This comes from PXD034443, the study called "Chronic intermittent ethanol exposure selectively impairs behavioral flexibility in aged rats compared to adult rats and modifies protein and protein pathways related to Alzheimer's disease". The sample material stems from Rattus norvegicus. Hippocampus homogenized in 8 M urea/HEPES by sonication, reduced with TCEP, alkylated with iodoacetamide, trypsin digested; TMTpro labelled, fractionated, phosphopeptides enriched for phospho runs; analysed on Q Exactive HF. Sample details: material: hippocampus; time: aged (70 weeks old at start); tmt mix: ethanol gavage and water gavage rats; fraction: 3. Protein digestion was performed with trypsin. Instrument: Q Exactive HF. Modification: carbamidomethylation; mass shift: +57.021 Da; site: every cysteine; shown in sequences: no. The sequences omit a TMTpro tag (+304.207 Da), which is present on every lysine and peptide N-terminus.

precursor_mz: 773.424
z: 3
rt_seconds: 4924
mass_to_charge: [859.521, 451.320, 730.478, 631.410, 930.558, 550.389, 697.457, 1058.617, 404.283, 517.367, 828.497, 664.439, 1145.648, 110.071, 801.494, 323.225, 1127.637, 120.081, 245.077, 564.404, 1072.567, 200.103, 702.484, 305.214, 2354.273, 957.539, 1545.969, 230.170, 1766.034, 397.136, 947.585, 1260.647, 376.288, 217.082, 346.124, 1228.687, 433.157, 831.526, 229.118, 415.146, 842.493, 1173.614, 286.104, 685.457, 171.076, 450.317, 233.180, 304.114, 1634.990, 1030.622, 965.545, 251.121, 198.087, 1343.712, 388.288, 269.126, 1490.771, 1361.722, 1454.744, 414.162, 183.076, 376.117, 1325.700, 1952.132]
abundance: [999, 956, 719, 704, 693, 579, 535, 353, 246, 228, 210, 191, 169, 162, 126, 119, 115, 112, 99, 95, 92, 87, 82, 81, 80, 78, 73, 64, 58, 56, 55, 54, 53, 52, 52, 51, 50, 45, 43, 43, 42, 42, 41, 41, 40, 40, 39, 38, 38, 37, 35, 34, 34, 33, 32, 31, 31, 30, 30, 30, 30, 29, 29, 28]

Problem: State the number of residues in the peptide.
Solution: Number of residues: 15.

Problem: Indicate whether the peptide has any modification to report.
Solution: Modifications to report: none.

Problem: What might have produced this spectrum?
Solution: VLNVEAQSTDEMFVK
Confidence in the match: 99%

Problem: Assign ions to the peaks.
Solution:
451.320: y(1)
550.389: y(2)
697.457: y(3)
828.497: y(4)
957.539: y(5)
1072.567: y(6)
1173.614: y(7)
1260.647: y(8)
404.283: b(1)
517.367: b(2)
631.410: b(3)
730.478: b(4)
859.521: b(5)
930.558: b(6)
1058.617: b(7)
1145.648: b(8)
1361.722: b(10)
1490.771: b(11)
842.493: b(5)-NH3
1127.637: b(8)-H2O
1228.687: b(9)-H2O
1343.712: b(10)-H2O
376.288: a(1)
702.484: a(4)
831.526: a(5)
1030.622: a(7)
200.103: AQ internal
217.082: TD internal
229.118: VE internal
245.077: DE internal
286.104: STD-H2O internal
304.114: STD internal
346.124: TDE internal
376.117: DEM internal
433.157: STDE internal
120.081: F immonium
305.214: tag ion

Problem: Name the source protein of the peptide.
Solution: Leukocyte surface antigen CD47 (Cd47, P97829), residues 43 to 57.